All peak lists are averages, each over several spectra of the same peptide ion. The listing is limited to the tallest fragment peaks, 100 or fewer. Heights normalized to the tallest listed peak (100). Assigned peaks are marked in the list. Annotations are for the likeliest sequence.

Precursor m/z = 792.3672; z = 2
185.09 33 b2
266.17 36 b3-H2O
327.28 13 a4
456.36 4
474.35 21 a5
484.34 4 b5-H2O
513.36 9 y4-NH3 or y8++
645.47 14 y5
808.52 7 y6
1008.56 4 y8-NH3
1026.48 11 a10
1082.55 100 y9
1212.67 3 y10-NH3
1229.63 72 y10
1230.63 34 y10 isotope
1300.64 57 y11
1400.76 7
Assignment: PSVAFGC(cam)GYDQQVR
Probability: 99%
Modified residues: carbamidomethylation on C7
Elemental formula: C68H102N20O22S
Calculated mass: 1582.7198 Da
Order not shown by the fragments: P1-S2, G6-G8, D10-R14

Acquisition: Organism: Zea mays. Fragmentation = HCD. Fragment masses are of low resolution, good to about 0.5 m/z.